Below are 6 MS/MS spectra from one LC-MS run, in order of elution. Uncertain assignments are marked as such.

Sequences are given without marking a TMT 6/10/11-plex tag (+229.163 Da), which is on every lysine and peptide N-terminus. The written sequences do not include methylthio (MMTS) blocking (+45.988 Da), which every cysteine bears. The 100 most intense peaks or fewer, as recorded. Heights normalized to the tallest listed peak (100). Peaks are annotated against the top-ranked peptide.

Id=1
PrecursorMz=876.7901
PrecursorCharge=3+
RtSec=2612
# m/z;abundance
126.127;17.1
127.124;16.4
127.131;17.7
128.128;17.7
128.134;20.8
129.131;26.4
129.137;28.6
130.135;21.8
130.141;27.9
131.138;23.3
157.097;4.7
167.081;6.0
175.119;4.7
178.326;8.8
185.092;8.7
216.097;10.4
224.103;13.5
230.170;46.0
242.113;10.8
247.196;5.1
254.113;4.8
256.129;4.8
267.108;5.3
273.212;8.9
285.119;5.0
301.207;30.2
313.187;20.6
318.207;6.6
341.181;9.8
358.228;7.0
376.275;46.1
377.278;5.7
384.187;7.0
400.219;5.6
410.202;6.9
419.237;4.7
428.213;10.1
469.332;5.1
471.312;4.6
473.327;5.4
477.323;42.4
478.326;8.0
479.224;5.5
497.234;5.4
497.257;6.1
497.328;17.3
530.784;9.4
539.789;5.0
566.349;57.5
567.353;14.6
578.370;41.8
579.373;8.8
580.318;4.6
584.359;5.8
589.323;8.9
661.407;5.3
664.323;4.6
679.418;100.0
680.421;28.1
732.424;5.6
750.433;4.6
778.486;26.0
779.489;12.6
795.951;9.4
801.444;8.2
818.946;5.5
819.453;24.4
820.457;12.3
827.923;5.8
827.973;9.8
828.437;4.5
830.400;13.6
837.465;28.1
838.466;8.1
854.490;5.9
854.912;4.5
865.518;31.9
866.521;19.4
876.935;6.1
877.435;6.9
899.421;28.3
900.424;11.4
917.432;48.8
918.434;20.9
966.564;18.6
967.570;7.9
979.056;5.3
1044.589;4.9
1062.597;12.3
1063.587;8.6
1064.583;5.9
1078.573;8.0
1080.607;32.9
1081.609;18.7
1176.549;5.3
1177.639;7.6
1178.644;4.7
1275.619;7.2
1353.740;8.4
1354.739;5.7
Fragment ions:
  376.28 y1+
  477.32 y2+
  578.37 y3+
  679.42 y4+
  778.49 y5+
  865.52 y6+
  966.56 y7+
  1080.61 y8+
  1353.74 y11+
  301.21 b1+
  497.33 b3+
  664.32 b4+
  1176.55 b10+
  1275.62 b11+
  661.41 y4-H2O+
  1062.60 y8-H2O+
  1063.59 y8-NH3+
  566.35 b4-H3PO4+
  750.43 b6-H3PO4+
  830.40 b6-H2O+
  837.47 b7-H3PO4+
  917.43 b7-H2O+
  1078.57 b10-H3PO4+
  1177.64 b11-H3PO4+
  273.21 a1+
  469.33 a3+
  157.10 int GV
  167.08 int PS-H2O
  185.09 int PS
  216.10 int NT
  224.10 int PSG-H2O
  242.11 int PSG
  341.18 int PSGV
  428.21 int PSGVS
  230.17 cleaved tag
  126.13 reporter ion
  127.12 reporter ion
  127.13 reporter ion
  128.13 reporter ion
  128.13 reporter ion
  129.13 reporter ion
  129.14 reporter ion
  130.14 reporter ion
  130.14 reporter ion
  131.14 reporter ion
  377.28 y1+ 13C
  478.33 y2+ 13C
  567.35 b4-H3PO4+ 13C
  579.37 y3+ 13C
  680.42 y4+ 13C
  779.49 y5+ 13C
  838.47 b7-H3PO4+ 13C
  866.52 y6+ 13C
  918.43 b7-H2O+ 13C
  967.57 y7+ 13C
  1064.58 y8-NH3+ 13C
  1081.61 y8+ 13C
  1178.64 b11-H3PO4+ 13C
  1354.74 y11+ 13C
Match: APVS[Phospho]PSSPSGVSSVNTSVTTTK
ID confidence: 99%
Mods: phosphorylation on S4
Monoisotopic mass: 2627.3461 Da
Bond coverage: 13 of 21
Observed mass: 2627.348 Da

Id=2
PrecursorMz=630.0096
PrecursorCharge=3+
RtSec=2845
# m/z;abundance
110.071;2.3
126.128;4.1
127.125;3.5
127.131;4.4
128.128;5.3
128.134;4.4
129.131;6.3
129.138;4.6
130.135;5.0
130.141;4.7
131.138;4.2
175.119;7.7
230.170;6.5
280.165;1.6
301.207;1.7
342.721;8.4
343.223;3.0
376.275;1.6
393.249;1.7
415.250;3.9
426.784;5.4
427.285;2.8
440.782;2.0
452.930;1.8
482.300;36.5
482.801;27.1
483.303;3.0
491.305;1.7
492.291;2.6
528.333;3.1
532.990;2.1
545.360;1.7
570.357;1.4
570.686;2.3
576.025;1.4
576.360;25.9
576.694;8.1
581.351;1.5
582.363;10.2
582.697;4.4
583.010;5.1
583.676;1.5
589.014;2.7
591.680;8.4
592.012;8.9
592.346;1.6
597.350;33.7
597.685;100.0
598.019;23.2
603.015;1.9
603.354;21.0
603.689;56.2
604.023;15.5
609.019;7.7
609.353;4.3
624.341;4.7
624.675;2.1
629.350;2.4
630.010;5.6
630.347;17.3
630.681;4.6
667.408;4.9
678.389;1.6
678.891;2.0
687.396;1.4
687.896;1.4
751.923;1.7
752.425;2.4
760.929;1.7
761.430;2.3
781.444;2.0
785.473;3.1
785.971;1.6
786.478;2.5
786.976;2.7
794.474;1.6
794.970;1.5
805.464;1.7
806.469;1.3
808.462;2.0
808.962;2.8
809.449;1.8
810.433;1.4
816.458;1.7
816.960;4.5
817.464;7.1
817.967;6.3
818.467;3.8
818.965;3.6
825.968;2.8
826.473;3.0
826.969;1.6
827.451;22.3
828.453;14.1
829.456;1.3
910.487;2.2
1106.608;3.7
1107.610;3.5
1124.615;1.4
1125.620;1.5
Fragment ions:
  175.12 y1+
  492.29 y4+
  827.45 y7+
  301.21 b1+
  415.25 b2+
  528.33 b3+
  342.72 b4++
  440.78 b6++
  810.43 y7-NH3+
  910.49 y8-H3PO4+
  1106.61 y10-H3PO4+
  667.41 b4-NH3+
  482.30 b7-H3PO4++
  581.35 b9-H3PO4++
  678.39 b11-H3PO4++
  751.92 b12-H3PO4++
  808.46 b13-H3PO4++
  597.35 p-H3PO4+++
  630.01 p+++
  110.07 H immonium
  230.17 cleaved tag
  126.13 reporter ion
  127.13 reporter ion
  127.13 reporter ion
  128.13 reporter ion
  128.13 reporter ion
  129.13 reporter ion
  129.14 reporter ion
  130.14 reporter ion
  130.14 reporter ion
  131.14 reporter ion
  343.22 b4++ 13C
  482.80 b7-H3PO4++ 13C
  483.30 b7-H3PO4++ 13C2
  678.89 b11-H3PO4++ 13C
  752.43 b12-H3PO4++ 13C
  808.96 b13-H3PO4++ 13C
  828.45 y7+ 13C
  829.46 y7+ 13C2
  1107.61 y10-H3PO4+ 13C
Match: ANLRPVT[Phospho]PTHGFLR
ID confidence: 99%
Mods: phosphorylation on T7
Monoisotopic mass: 1887.0083 Da
Bond coverage: 8 of 13
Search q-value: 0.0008
Observed mass: 1887.007 Da

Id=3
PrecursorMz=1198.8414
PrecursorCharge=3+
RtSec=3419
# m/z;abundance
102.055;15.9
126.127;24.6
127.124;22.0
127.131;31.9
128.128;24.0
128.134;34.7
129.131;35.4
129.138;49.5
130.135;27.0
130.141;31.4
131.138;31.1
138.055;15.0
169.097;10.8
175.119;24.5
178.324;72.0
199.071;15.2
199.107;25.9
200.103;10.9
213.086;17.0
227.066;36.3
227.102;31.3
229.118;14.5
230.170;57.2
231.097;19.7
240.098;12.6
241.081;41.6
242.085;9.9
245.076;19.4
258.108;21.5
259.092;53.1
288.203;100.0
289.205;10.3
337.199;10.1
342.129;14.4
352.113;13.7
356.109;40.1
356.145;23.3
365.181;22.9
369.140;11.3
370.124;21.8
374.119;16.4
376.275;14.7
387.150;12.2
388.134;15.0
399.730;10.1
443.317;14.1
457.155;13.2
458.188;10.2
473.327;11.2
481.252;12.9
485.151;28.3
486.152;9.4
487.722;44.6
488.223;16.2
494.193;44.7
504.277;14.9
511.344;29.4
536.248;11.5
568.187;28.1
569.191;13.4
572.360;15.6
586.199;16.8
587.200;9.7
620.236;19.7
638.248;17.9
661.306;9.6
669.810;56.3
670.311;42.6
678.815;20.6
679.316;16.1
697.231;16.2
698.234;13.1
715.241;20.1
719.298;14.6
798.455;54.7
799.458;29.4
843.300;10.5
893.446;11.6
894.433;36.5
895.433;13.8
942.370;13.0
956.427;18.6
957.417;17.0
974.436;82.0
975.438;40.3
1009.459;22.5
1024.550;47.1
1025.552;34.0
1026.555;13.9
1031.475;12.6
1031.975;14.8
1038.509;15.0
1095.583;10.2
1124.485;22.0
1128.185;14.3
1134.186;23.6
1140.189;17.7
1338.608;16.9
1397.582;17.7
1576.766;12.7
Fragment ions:
  175.12 y1+
  288.20 y2+
  504.28 y4+
  893.45 y7+
  494.19 b2+
  638.25 b4+
  365.18 y6-NH3++
  620.24 b4-H2O+
  974.44 b7-H3PO4+
  487.72 b7-H3PO4++
  536.25 b8-H3PO4++
  678.82 b11-H3PO4++
  230.17 cleaved tag
  126.13 reporter ion
  127.12 reporter ion
  127.13 reporter ion
  128.13 reporter ion
  128.13 reporter ion
  129.13 reporter ion
  129.14 reporter ion
  130.14 reporter ion
  130.14 reporter ion
  131.14 reporter ion
  289.21 y2+ 13C
  488.22 b7-H3PO4++ 13C
  679.32 b11-H3PO4++ 13C
  975.44 b7-H3PO4+ 13C
Match: CDGSPRT[Phospho]PPSTPPATANLS[Phospho]ADDDFQNTDLR
ID confidence: 60%
Close rivals: CDGSPRT[Phospho]PPSTPPAT[Phospho]ANLSADDDFQNTDLR, probability 15%; CDGSPRT[Phospho]PPST[Phospho]PPATANLSADDDFQNTDLR, probability 5%
Observed mass: 3593.502 Da

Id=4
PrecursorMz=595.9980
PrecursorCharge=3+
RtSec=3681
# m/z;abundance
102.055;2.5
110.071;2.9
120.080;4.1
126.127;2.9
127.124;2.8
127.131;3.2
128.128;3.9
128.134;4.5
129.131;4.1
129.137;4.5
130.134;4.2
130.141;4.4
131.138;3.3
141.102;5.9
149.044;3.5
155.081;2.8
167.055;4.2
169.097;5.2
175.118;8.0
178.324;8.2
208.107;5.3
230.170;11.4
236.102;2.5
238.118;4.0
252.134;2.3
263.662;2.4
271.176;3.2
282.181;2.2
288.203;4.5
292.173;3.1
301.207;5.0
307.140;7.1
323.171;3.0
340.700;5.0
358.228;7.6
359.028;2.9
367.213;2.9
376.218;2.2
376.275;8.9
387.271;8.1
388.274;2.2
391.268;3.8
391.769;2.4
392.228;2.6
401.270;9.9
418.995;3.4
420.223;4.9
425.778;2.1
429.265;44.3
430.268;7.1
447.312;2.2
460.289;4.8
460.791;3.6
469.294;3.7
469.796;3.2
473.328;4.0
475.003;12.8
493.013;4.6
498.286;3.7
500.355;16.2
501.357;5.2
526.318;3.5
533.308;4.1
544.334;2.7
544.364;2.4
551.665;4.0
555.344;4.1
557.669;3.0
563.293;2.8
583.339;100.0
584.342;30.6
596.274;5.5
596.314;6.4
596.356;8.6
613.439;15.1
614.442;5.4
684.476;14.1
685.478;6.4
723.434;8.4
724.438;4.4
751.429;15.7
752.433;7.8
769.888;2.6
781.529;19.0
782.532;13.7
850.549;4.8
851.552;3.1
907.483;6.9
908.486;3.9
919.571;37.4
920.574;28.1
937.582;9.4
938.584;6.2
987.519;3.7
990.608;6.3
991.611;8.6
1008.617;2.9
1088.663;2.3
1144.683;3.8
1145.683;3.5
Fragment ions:
  175.12 y1+
  288.20 y2+
  387.27 y3+
  500.36 y4+
  613.44 y5+
  684.48 y6+
  781.53 y7+
  391.27 y7++
  301.21 b1+
  358.23 b2+
  429.27 b3+
  526.32 b4+
  583.34 b5+
  751.43 b7+
  271.18 y2-NH3+
  850.55 y8-H3PO4+
  425.78 y8-H3PO4++
  937.58 y9-H3PO4+
  469.29 y9-H3PO4++
  1008.62 y10-H3PO4+
  907.48 b9-H3PO4+
  401.27 a3+
  555.34 a5+
  723.43 a7+
  141.10 int AP-CO
  155.08 int PG
  169.10 int AP
  252.13 int PGP
  282.18 int PAL
  323.17 int APGP
  230.17 cleaved tag
  126.13 reporter ion
  127.12 reporter ion
  127.13 reporter ion
  128.13 reporter ion
  128.13 reporter ion
  129.13 reporter ion
  129.14 reporter ion
  130.13 reporter ion
  130.14 reporter ion
  131.14 reporter ion
  388.27 y3+ 13C
  391.77 y7++ 13C
  430.27 b3+ 13C
  469.80 y9-H3PO4++ 13C
  501.36 y4+ 13C
  584.34 b5+ 13C
  614.44 y5+ 13C
  685.48 y6+ 13C
  724.44 a7+ 13C
  752.43 b7+ 13C
  782.53 y7+ 13C
  851.55 y8-H3PO4+ 13C
  908.49 b9-H3PO4+ 13C
  938.58 y9-H3PO4+ 13C
Match: AGAPGPASS[Phospho]PALLVLR
ID confidence: 99%
Mods: phosphorylation on S9
Monoisotopic mass: 1784.9753 Da
Bond coverage: 13 of 15
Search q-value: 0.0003
Observed mass: 1784.972 Da

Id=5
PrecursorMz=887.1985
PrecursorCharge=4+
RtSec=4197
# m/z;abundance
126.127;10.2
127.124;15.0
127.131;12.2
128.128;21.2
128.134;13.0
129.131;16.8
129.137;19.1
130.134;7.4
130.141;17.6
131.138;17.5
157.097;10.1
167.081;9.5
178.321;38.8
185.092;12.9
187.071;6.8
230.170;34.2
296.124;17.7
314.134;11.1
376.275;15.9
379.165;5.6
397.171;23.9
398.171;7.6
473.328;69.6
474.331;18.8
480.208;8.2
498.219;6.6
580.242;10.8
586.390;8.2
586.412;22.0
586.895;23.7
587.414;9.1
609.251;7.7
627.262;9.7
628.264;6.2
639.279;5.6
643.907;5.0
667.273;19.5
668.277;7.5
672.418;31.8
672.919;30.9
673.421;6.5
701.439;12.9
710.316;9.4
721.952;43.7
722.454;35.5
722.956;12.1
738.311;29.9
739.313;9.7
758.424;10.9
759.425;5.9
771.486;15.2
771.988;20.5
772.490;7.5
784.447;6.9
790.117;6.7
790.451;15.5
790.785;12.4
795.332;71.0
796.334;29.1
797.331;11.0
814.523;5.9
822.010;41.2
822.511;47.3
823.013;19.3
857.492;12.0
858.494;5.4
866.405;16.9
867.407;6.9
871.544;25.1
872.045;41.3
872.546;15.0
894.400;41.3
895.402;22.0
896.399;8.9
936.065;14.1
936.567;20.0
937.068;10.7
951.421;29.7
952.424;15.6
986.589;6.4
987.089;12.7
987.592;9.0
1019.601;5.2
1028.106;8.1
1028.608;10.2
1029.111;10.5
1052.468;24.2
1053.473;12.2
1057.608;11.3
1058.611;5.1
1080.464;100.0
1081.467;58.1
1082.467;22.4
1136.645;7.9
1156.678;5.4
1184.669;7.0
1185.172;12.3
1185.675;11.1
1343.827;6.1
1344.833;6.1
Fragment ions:
  376.28 y1+
  473.33 y2+
  586.41 y3+
  701.44 y4+
  814.52 y5+
  586.39 y6++
  643.91 y7++
  1343.83 y8+
  672.42 y8++
  721.95 y9++
  771.49 y10++
  822.01 y11++
  871.54 y12++
  936.07 y13++
  986.59 y14++
  379.17 b1+
  580.24 b3+
  667.27 b4+
  738.31 b5+
  795.33 b6+
  894.40 b7+
  951.42 b8+
  1080.46 b9+
  1028.11 y15-H3PO4++
  1184.67 y18-H3PO4++
  639.28 a4+
  710.32 a5+
  866.41 a7+
  1052.47 a9+
  157.10 int GV
  167.08 int PS-H2O
  185.09 int PS
  187.07 int GE
  296.12 int EPS-H2O
  314.13 int EPS
  230.17 cleaved tag
  126.13 reporter ion
  127.12 reporter ion
  127.13 reporter ion
  128.13 reporter ion
  128.13 reporter ion
  129.13 reporter ion
  129.14 reporter ion
  130.13 reporter ion
  130.14 reporter ion
  131.14 reporter ion
  474.33 y2+ 13C
  587.41 y3+ 13C
  668.28 b4+ 13C
  672.92 y8++ 13C
  673.42 y8++ 13C2
  722.45 y9++ 13C
  722.96 y9++ 13C2
  739.31 b5+ 13C
  771.99 y10++ 13C
  772.49 y10++ 13C2
  796.33 b6+ 13C
  797.33 b6+ 13C2
  822.51 y11++ 13C
  823.01 y11++ 13C2
  867.41 a7+ 13C
  872.05 y12++ 13C
  872.55 y12++ 13C2
  895.40 b7+ 13C
  896.40 b7+ 13C2
  936.57 y13++ 13C
  937.07 y13++ 13C2
  952.42 b8+ 13C
  987.09 y14++ 13C
  987.59 y14++ 13C2
  1028.61 y15-H3PO4++ 13C
  1029.11 y15-H3PO4++ 13C2
  1053.47 a9+ 13C
  1081.47 b9+ 13C
  1082.47 b9+ 13C2
  1185.17 y18-H3PO4++ 13C
  1185.68 y18-H3PO4++ 13C2
  1344.83 y8+ 13C
Match: CSNSAGVGEPSET[Phospho]TEVTVVGDKLDIPK
ID confidence: 85%
Close rivals: CSNSAGVGEPSETT[Phospho]EVTVVGDKLDIPK, probability 10%
Mods: phosphorylation on T13
Monoisotopic mass: 3544.7651 Da
Bond coverage: 22 of 26
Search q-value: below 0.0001
Observed mass: 3544.765 Da

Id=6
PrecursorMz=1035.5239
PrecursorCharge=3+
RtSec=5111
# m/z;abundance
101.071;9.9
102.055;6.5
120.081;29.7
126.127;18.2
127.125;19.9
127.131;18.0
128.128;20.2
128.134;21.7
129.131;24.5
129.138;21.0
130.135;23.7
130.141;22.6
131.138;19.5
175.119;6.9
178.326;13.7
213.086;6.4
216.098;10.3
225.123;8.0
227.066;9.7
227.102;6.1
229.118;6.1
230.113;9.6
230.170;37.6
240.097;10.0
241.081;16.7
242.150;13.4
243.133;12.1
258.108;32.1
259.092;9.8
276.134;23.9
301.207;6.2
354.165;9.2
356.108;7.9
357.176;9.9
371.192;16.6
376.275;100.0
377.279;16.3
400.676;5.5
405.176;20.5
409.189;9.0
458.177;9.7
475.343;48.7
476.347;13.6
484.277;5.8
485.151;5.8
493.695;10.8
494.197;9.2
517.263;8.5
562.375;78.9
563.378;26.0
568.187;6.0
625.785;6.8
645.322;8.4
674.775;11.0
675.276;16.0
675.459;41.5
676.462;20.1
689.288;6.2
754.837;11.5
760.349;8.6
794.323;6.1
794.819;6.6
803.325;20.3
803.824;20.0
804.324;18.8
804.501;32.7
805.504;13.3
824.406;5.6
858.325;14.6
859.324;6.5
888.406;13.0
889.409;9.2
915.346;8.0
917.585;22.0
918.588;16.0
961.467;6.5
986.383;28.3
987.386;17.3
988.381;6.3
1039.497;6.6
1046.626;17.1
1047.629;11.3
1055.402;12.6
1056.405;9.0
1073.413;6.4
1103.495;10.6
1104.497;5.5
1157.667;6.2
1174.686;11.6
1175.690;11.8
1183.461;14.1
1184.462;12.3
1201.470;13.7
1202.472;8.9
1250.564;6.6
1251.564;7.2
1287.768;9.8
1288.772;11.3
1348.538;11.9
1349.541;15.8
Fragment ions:
  376.28 y1+
  475.34 y2+
  562.38 y3+
  675.46 y4+
  804.50 y5+
  917.59 y6+
  1046.63 y7+
  1174.69 y8+
  1287.77 y9+
  301.21 b1+
  858.33 b5+
  915.35 b6+
  986.38 b7+
  1073.41 b8+
  1201.47 b9+
  1348.54 b10+
  1157.67 y8-NH3+
  517.26 b3-H3PO4+
  645.32 b4-H3PO4+
  760.35 b5-H3PO4+
  794.32 b5-CH4SO+
  888.41 b7-H3PO4+
  1055.40 b8-H2O+
  1103.50 b9-H3PO4+
  1183.46 b9-H2O+
  1250.56 b10-H3PO4+
  216.10 int SQ
  225.12 int EL-H2O
  229.12 int EV
  230.11 int QE-CO
  240.10 int QE-H2O
  242.15 int LQ
  243.13 int EL
  258.11 int QE
  276.13 int QF
  357.18 int QEV
  371.19 int LQE
  405.18 int FQE
  484.28 int ILQE
  101.07 Q immonium
  102.06 E immonium
  120.08 F immonium
  230.17 cleaved tag
  126.13 reporter ion
  127.13 reporter ion
  127.13 reporter ion
  128.13 reporter ion
  128.13 reporter ion
  129.13 reporter ion
  129.14 reporter ion
  130.14 reporter ion
  130.14 reporter ion
  131.14 reporter ion
  377.28 y1+ 13C
  476.35 y2+ 13C
  563.38 y3+ 13C
  676.46 y4+ 13C
  805.50 y5+ 13C
  859.32 b5+ 13C
  889.41 b7-H3PO4+ 13C
  918.59 y6+ 13C
  987.39 b7+ 13C
  988.38 b7+ 13C2
  1047.63 y7+ 13C
  1056.41 b8-H2O+ 13C
  1104.50 b9-H3PO4+ 13C
  1175.69 y8+ 13C
  1184.46 b9-H2O+ 13C
  1202.47 b9+ 13C
  1251.56 b10-H3PO4+ 13C
  1288.77 y9+ 13C
  1349.54 b10+ 13C
Match: AM[Oxidation]S[Phospho]QDGASQFQEVILQELELSVK
ID confidence: 99%
Mods: oxidation on M2 and phosphorylation on S3
Monoisotopic mass: 3103.5554 Da
Bond coverage: 16 of 22
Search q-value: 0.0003
Observed mass: 3103.550 Da

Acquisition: Species sampled: Mus musculus. Conditions of this sample: strain: C57BL/6J; material: quadriceps muscle; extract: TiO2 phosphopeptide enrichment (acetyl-lysine flow-through); sex: female; mixed groups: young, aged, aged + Corylin, pooled reference. Digestion was done with trypsin. Acquisition instrument: Orbitrap Fusion Lumos.